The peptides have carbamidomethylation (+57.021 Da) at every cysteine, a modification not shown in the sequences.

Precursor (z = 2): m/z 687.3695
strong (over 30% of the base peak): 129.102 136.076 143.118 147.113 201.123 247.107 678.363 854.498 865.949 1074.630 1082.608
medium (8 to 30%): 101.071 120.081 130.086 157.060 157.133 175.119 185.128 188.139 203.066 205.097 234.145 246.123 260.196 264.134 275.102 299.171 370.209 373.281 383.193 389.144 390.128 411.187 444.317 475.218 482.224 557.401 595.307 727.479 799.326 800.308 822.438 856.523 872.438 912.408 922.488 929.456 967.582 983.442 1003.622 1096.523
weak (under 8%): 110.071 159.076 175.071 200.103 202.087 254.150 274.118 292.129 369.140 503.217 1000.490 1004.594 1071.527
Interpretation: QYDIN(-17.03)EAIALLK, probability 0.70
Measured neutral mass: 1372.724 Da
Annotation:
101.071,a1
129.102,y1-H2O
130.086,y1-NH3
136.076,imm(Y)
147.113,y1
157.133,int(AI-CO)
185.128,int(AI)
260.196,y2
264.134,a2
274.118,b2-H2O
275.102,b2-NH3
292.129,b2
373.281,y3
389.144,b3-H2O
390.128,b3-NH3
411.187,int(IN(-17.03)EA)
444.317,y4
503.217,b4-NH3
557.401,y5
678.363,parent-H2O(2+)
799.326,b7-H2O
800.308,b7-NH3
854.498,y8
912.408,b8-H2O
967.582,y9
983.442,b9-H2O
1082.608,y10
1096.523,b10-H2O

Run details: The protease used was trypsin. Fragmentation method: HCD.